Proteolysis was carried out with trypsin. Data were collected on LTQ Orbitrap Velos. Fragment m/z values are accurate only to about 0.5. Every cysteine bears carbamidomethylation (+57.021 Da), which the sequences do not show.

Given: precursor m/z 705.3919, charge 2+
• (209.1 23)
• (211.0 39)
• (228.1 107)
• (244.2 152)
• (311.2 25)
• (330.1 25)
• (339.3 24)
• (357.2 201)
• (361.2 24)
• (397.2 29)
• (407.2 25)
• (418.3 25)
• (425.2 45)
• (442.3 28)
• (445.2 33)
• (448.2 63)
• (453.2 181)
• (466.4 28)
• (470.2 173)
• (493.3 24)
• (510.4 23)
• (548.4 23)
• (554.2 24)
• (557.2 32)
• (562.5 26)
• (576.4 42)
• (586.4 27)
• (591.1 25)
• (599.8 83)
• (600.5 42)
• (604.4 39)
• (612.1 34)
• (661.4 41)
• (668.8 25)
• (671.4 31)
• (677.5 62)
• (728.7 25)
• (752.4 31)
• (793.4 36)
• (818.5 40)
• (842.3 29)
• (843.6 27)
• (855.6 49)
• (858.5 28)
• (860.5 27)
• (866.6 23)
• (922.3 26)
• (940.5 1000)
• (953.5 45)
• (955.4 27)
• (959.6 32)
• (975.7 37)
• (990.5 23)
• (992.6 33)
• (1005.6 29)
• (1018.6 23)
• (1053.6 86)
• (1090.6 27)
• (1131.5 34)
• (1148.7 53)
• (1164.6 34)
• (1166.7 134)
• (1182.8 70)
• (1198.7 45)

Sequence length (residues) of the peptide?
It has 13 residues.

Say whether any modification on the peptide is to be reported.
No modifications to list.

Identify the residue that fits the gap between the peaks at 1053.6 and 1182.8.
Peak-to-peak difference 129.2; matches glutamate (E), residue mass 129.0.

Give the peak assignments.
mz,ion
244.2,y2 +PK
671.4,y6
940.5,y9 +PDG
1053.6,y10 +L
1182.8,y11 +E
228.1,b2 +LN
470.2,b4 +EL
1166.7,b11
1164.6,y11-H2O
211.0,b2-NH3
453.2,b4-NH3
1148.7,b11-H2O
442.3,a4
357.2,b3 or y3

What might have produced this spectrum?
LNELPDGSLNIPK (99%)